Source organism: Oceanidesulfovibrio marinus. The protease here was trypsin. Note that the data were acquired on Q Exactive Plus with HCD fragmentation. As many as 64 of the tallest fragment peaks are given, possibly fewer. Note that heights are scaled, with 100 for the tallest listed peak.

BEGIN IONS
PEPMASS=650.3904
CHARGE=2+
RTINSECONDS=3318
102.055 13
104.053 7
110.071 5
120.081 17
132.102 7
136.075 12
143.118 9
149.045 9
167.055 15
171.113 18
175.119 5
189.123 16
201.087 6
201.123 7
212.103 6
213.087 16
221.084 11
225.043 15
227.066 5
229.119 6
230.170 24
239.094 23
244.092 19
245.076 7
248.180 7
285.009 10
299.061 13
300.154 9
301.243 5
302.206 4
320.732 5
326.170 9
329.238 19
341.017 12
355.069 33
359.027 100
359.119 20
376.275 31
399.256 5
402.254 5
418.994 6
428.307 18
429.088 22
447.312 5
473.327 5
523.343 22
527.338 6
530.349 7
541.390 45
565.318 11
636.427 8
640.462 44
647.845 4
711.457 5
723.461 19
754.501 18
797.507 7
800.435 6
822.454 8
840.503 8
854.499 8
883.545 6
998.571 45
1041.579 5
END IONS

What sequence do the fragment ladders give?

With m/z 650.3904 and charge 2+, the precursor has a neutral mass of 1298.766 Da.

y ladder, starting at 19.018 for water plus a proton, read from the C-terminus:
y1 132.102: +113.084 = L/I
y2 189.123: +57.021 = G
y3 302.206: +113.083 = L/I
From the last y ion to the whole peptide (MH+): 997.57 = unidentified residues

From the N-terminus, the b series, with one proton (1.007) as its origin:
b1 329.238: +328.231 = V with the terminal +229.16
b2 428.307: +99.069 = V
b3 541.390: +113.083 = L/I
b4 640.462: +99.072 = V
b5 754.501: +114.039 = N
b6 883.545: +129.044 = E
b7 998.571: +115.026 = D
Last b ion to whole peptide (MH+, less water): 283.19 = unidentified residues

For the matched peptide, [+229.1629]-VVLVNEDLGL, the calculated mass is 1298.765 Da. Caveat: nothing in these steps tells L from I.

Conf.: almost certain, 99%
Fragment annotation: 102.055 [E immonium], 132.102 [y1], 171.113 [y2-H2O], 189.123 [y2], 230.170 [tag ion], 301.243 [a1], 302.206 [y3], 329.238 [b1], 359.119 [int NED], 428.307 [b2], 541.390 [b3], 640.462 [b4], 754.501 [b5], 883.545 [b6], 998.571 [b7]